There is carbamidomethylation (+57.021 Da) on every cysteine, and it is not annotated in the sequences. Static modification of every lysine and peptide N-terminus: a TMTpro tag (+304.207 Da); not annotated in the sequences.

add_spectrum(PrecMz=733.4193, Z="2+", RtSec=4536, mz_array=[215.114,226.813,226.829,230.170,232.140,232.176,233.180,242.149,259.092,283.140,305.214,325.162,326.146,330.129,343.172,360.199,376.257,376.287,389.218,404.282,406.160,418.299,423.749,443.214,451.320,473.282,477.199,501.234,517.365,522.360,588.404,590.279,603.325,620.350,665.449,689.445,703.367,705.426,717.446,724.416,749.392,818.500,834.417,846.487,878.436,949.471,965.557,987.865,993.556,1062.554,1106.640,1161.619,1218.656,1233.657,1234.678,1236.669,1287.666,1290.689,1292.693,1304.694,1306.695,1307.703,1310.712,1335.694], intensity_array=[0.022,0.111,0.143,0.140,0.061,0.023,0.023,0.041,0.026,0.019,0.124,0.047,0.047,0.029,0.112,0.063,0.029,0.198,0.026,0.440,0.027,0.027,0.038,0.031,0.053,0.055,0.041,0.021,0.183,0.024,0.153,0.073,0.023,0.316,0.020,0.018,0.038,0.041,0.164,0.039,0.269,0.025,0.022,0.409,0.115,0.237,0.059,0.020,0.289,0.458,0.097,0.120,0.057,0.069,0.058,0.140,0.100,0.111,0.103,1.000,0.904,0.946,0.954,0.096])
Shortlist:
* VLAEEFIQGR 0.99
Modified residues: only the fixed ones
Precursor mass error: -1.4 ppm
Matched intensity: 41%
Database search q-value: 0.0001
Taxon: Bdellovibrio bacteriovorus
Order not shown by the fragments: G9-R10
Ion assignments:
- 232.140: y2
- 360.199: y3
- 473.282: y4
- 620.350: y5
- 749.392: y6
- 878.436: y7
- 949.471: y8
- 1062.554: y9
- 404.282: b1
- 517.365: b2
- 588.404: b3
- 717.446: b4
- 846.487: b5
- 993.556: b6
- 1106.640: b7
- 215.114: y2-NH3
- 343.172: y3-NH3
- 603.325: y5-NH3
- 376.287: a1
- 965.557: a6
- 724.416: p-H2O++
- 330.129: internal AEE
- 389.218: internal FIQ
- 406.160: internal EEF
- 443.214: internal LAEE
- 477.199: internal AEEF
- 305.214: tag ion

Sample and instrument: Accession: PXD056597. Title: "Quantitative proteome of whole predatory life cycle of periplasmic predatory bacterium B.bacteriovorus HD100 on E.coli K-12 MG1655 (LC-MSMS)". The sample originates from Bdellovibrio bacteriovorus HD100. Sample details: strain: HD100 and K-12 MG1655; material: cell pellet; genotype: wild type; medium: Ca/HEPES buffer. Protease used: trypsin. Mass spectrometer used: Orbitrap Fusion Lumos.